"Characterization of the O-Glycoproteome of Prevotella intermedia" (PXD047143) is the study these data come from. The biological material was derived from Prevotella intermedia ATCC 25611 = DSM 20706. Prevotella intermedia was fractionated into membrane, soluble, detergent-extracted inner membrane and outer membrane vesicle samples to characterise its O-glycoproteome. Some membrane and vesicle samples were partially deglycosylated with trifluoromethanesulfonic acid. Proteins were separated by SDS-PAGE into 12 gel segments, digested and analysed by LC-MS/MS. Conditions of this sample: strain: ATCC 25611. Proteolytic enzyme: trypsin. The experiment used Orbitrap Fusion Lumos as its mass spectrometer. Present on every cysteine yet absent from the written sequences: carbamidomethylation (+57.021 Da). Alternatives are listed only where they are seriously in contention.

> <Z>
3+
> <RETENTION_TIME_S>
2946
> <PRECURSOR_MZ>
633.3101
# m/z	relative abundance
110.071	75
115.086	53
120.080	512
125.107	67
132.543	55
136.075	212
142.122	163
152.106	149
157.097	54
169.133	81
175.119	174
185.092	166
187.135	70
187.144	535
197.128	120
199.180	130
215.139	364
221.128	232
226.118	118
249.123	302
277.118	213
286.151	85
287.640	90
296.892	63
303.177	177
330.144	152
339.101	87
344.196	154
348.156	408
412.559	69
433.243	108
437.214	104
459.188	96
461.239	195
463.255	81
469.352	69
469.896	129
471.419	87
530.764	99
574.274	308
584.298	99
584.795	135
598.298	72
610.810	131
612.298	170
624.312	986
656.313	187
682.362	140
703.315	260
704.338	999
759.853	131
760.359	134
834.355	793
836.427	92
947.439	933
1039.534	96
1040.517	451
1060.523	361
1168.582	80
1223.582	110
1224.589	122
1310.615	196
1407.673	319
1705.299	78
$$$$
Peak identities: imm. H = 110.07; imm. F = 120.08; imm. Y = 136.08; internal PS-CO = 157.10; y1 = 175.12; internal PS = 185.09; a2 = 187.14; b2-H2O = 197.13; b2 = 215.14; internal TF-CO = 221.13; internal TF = 249.12; internal FE = 277.12; y4++ = 287.64; internal PSY-H2O = 330.14; b3-H2O = 344.20; internal PSY = 348.16; y3 = 437.21; internal PSYI = 461.24; y8++ = 530.76; y4 = 574.27; y9++ = 612.30; y5 = 703.32; y11++ = 704.34; y12-H2O++ = 759.85; y12-H2O++ M+1 = 760.36; y6 = 834.36; y7 = 947.44; y8 = 1060.52; y9 = 1223.58; y9 M+1 = 1224.59; y10 = 1310.62; y11 = 1407.67
Top candidate: LTFEPSYILMEHFDR, 99%
Mods: none; Molecular formula: C88H128N20O25S; Theoretical neutral mass: 1896.9080 Da; Matched intensity: 67%; Bonds covered: 11 of 14; Precursor neutral mass: 1896.908 Da; Residues the ladder does not order: L1-T2, F3-E4, F13-D14